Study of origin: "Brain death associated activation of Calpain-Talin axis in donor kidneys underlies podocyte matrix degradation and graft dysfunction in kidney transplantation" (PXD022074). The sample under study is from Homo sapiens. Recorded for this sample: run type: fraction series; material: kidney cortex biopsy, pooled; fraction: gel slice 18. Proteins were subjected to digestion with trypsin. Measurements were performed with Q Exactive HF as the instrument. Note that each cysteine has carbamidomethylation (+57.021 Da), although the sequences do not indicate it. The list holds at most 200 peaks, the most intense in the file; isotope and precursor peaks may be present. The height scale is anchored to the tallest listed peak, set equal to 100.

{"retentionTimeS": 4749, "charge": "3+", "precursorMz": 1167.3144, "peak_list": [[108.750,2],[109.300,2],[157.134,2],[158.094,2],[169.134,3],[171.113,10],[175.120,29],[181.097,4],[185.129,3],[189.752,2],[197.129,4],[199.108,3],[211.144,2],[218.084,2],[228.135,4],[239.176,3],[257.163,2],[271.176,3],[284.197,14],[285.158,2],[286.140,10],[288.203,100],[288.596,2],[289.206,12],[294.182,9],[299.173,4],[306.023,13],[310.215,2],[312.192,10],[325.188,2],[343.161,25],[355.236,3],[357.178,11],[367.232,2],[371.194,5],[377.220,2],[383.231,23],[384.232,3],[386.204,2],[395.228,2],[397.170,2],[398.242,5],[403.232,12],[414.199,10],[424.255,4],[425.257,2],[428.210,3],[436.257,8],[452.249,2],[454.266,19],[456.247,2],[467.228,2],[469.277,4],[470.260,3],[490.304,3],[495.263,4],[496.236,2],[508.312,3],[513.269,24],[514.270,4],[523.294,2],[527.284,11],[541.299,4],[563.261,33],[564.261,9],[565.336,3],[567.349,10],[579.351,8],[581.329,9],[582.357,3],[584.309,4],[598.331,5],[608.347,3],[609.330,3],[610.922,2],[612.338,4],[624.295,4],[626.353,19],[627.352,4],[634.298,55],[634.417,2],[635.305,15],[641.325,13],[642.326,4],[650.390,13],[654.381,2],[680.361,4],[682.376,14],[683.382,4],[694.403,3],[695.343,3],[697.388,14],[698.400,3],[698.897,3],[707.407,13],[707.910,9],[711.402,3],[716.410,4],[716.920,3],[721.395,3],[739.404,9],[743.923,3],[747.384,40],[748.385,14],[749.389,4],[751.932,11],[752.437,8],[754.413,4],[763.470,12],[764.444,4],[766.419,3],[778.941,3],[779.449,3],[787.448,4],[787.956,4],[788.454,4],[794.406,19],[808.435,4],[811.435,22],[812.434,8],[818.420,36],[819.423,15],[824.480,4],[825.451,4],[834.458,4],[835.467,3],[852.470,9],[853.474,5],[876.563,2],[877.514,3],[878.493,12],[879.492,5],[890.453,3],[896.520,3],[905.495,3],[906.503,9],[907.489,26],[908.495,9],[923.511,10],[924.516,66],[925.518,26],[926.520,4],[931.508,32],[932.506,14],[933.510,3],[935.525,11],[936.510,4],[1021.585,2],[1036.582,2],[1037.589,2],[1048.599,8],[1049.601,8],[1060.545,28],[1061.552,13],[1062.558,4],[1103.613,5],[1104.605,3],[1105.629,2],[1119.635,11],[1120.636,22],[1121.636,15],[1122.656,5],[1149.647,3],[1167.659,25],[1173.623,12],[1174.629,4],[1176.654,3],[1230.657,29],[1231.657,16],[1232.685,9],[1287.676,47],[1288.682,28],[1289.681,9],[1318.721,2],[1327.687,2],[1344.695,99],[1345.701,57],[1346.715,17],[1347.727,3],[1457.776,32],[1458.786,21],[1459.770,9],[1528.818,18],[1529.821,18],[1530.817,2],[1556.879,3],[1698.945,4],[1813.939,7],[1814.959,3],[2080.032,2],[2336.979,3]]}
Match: AVINDIANLPVPTIAAIDGLALGGGLELALACDIR (99%)
Mods: only the fixed ones; Explained intensity: 75%; Bond coverage: 25 of 34; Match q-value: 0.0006; Taxon: Homo sapiens; Order not shown by the fragments: A1-V2, P10-V11, P12-I17, D18-L20
Peaks accounted for:
m/z 157.134: internal IA-CO
m/z 158.094: y_1-NH3
m/z 169.134: internal PV-CO
m/z 171.113: b_2
m/z 175.120: y_1
m/z 181.097: internal PT-H2O
m/z 185.129: internal IA
m/z 197.129: internal PV
m/z 199.108: internal PT
m/z 211.144: internal LP
m/z 228.135: internal IN
m/z 271.176: y_2-NH3
m/z 284.197: b_3
m/z 285.158: internal LGGG
m/z 286.140: internal IDG
m/z 288.203: y_2
m/z 289.206: y_2 isotope
m/z 294.182: internal PVP
m/z 299.173: internal IAN
m/z 310.215: internal LPV
m/z 312.192: internal PTI
m/z 325.188: internal NLP
m/z 343.161: internal IND
m/z 355.236: internal GLAL
m/z 357.178: internal AIDG
m/z 371.194: internal AAID
m/z 383.231: internal PTIA
m/z 384.232: internal PTIA isotope
m/z 386.204: y_3-NH3
m/z 395.228: internal PVPT
m/z 398.242: b_4
m/z 403.232: y_3
m/z 414.199: internal NDIA
m/z 424.255: internal NLPV
m/z 425.257: internal NLPV isotope
m/z 454.266: internal PTIAA
m/z 456.247: internal INDI
m/z 495.263: b_5-H2O
m/z 496.236: b_5-NH3
m/z 508.312: internal PVPTI
m/z 513.269: b_5
m/z 514.270: b_5 isotope
m/z 563.261: y_4
m/z 564.261: y_4 isotope
m/z 567.349: internal PTIAAI
m/z 579.351: internal PVPTIA
m/z 608.347: b_6-H2O
m/z 609.330: b_6-NH3
m/z 626.353: b_6
m/z 627.352: b_6 isotope
m/z 634.298: y_5
m/z 635.305: y_5 isotope
m/z 680.361: b_7-NH3
m/z 697.388: b_7
m/z 747.384: y_6
m/z 748.385: y_6 isotope
m/z 749.389: y_6 2nd isotope
m/z 794.406: b_8-NH3
m/z 811.435: b_8
m/z 812.434: b_8 isotope
m/z 818.420: y_7
m/z 819.423: y_7 isotope
m/z 896.520: a_9
m/z 906.503: b_9-H2O
m/z 907.489: y_18^2+
m/z 924.516: b_9
m/z 925.518: b_9 isotope
m/z 926.520: b_9 2nd isotope
m/z 931.508: y_8
m/z 932.506: y_8 isotope
m/z 933.510: y_8 2nd isotope
m/z 1060.545: y_9
m/z 1061.552: y_9 isotope
m/z 1062.558: y_9 2nd isotope
m/z 1103.613: b_11-NH3
m/z 1120.636: b_11
m/z 1121.636: b_11 isotope
m/z 1173.623: y_10
m/z 1174.629: y_10 isotope
m/z 1230.657: y_11
m/z 1231.657: y_11 isotope
m/z 1287.676: y_12
m/z 1288.682: y_12 isotope
m/z 1289.681: y_12 2nd isotope
m/z 1327.687: y_13-NH3
m/z 1344.695: y_13
m/z 1345.701: y_13 isotope
m/z 1346.715: y_13 2nd isotope
m/z 1347.727: y_13 3rd isotope
m/z 1457.776: y_14
m/z 1458.786: y_14 isotope
m/z 1528.818: y_15
m/z 1529.821: y_15 isotope
m/z 1530.817: y_15 2nd isotope
m/z 1556.879: b_16-NH3
m/z 1813.939: y_18